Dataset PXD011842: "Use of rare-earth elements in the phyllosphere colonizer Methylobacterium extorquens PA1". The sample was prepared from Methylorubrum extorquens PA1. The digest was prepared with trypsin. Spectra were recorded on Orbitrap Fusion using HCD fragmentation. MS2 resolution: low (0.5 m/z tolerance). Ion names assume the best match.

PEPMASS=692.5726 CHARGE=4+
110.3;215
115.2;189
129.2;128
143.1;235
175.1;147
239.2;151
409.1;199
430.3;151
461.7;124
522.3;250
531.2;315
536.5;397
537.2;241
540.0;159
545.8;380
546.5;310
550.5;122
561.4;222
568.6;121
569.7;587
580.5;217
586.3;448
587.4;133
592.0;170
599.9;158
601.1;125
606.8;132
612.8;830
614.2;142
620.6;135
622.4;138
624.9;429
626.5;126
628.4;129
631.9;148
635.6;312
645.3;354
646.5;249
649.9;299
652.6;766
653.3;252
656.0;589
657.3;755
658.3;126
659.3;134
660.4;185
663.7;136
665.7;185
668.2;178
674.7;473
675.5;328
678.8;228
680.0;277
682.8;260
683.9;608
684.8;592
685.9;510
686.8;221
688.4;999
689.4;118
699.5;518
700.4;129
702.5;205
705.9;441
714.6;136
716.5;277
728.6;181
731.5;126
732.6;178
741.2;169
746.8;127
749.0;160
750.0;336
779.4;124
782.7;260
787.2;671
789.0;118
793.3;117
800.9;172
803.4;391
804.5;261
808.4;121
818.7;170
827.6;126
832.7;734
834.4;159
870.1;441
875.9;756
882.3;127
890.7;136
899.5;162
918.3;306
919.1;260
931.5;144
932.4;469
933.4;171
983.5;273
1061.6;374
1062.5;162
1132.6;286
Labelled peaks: 175.1 [y1] | 531.2 [y4] | 645.3 [y5] | 716.5 [y6] | 803.4 [y7] | 932.4 [y8] | 1061.6 [y9] | 1132.6 [y10] | 705.9 [y18^3] | 787.2 [y20^3] | 875.9 [y22^3] | 143.1 [b2] | 409.1 [b4] | 653.3 [b6] | 461.7 [b8^2] | 561.4 [b10^2] | 699.5 [b12^2] | 750.0 [b13^2] | 818.7 [b14^2] | 569.7 [b15^3] | 918.3 [b16^2] | 612.8 [b16^3] | 656.0 [b17^3] | 688.4 [precursor-H2O^4] | 804.5 [y7 iso1] | 933.4 [y8 iso1] | 1062.5 [y9 iso1]
Proposed peptides:
* AAEHDELRQAFETHAEESANQVER: 99%
PTMs: none | Calculated monoisotopic mass: 2766.2594 Da | Precursor error: +0.7 ppm | Bond coverage: 15 of 23 | Precursor neutral mass: 2766.261 Da | Order not shown by the fragments: E3-H4, D5-E6, L7-R8, Q9-A10, F11-E12, Q21-E23